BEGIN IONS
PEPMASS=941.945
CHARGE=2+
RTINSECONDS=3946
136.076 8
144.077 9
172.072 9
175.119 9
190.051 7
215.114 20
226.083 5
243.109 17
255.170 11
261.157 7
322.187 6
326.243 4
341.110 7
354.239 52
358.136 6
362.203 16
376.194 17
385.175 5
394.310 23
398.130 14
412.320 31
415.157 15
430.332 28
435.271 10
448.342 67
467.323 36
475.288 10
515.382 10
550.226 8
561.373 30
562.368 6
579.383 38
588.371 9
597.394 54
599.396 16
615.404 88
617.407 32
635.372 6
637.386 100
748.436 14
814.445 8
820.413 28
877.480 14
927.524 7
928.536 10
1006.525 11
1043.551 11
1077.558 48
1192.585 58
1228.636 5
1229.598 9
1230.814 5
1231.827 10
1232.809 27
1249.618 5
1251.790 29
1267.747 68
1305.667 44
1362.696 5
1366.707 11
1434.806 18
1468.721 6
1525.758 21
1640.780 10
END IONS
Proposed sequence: [Carbamidomethyl]-NADGYIDAEELAEIFR (confidence 0.70); or something unlisted (confidence 0.30)
Fragment annotation: 136.076 is Imm-Y, 144.077 is a1, 172.072 is b1, 175.119 is y1, 215.114 is a2, 226.083 is b2-NH3, 243.109 is b2, 322.187 is y2, 341.110 is b3-NH3, 358.136 is b3, 398.130 is b4-NH3, 415.157 is b4, 435.271 is y3, 748.436 is y6, 877.480 is y7, 1006.525 is y8, 1077.558 is y9, 1192.585 is y10, 1305.667 is y11, 1468.721 is y12, 1525.758 is y13, 1640.780 is y14

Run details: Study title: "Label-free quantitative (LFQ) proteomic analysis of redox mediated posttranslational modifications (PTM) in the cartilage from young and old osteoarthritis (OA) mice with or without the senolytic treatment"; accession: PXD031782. The sample was obtained from Mus musculus. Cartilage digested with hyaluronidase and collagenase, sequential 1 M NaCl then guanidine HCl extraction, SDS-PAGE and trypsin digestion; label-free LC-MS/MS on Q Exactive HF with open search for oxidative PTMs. The sample: strain: C57BL/6; material: knee joint cartilage; health: osteoarthritis (anterior cruciate ligament transection). Peptides were produced with trypsin as the protease. Instrument: Q Exactive HF.